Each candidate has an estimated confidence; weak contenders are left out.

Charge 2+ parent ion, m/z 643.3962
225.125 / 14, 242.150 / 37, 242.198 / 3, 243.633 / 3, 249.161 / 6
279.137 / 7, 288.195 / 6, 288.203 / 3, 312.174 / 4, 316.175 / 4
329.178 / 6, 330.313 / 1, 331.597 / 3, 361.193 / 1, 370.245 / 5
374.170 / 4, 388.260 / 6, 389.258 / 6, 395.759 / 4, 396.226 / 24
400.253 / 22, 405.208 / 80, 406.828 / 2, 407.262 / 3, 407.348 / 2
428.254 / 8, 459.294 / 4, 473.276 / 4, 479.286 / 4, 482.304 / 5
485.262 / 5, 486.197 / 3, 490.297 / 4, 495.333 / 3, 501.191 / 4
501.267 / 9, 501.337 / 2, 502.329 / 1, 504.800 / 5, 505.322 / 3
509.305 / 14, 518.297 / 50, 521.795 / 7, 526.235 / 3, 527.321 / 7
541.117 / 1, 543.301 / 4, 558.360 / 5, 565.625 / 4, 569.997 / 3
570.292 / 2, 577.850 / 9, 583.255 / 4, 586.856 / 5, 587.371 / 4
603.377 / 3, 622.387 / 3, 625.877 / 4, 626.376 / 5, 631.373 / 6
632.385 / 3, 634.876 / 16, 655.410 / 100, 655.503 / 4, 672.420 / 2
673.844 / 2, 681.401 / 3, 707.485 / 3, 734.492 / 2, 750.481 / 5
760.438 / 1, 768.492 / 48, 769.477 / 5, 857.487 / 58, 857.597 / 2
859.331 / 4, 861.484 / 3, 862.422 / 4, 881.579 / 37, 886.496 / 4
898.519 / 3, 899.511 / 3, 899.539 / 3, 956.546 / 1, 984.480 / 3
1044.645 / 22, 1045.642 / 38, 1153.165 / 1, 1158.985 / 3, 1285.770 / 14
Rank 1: LQYILPGIQLK
Match probability: 99%
Also possible: none
Calculated mass: 1284.7806 Da
Precursor mass error: -2.1 ppm
Intensity explained: 56%
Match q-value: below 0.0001
Source protein: ATP:guanido phosphotransferase (Amuc_0058, B2ULB5)
Residues: 124-134
Species: Akkermansia muciniphila
Observed mass: 1284.778 Da
Annotated peaks: 388.260: y3, 501.337: y4, 558.360: y5, 655.410: y6, 768.492: y7, 881.579: y8, 1044.645: y9, 586.856: y10(2+), 242.150: b2, 405.208: b3, 518.297: b4, 631.373: b5, 370.245: y3-H2O, 225.125: b2-NH3, 501.267: b4-NH3, 634.876: prec-NH3(2+), 396.226: PGIQ internal, 509.305: PGIQL internal

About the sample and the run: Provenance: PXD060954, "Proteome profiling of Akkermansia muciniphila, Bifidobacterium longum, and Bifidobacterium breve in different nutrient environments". Organism of origin: Akkermansia muciniphila ATCC BAA-835. Conditions of this sample: strain: ATCC BAA-835; treatment: monoculture; medium: BHI base medium; material: cell pellet; time: 24 h. Proteolysis was carried out with trypsin. The data come from timsTOF Pro.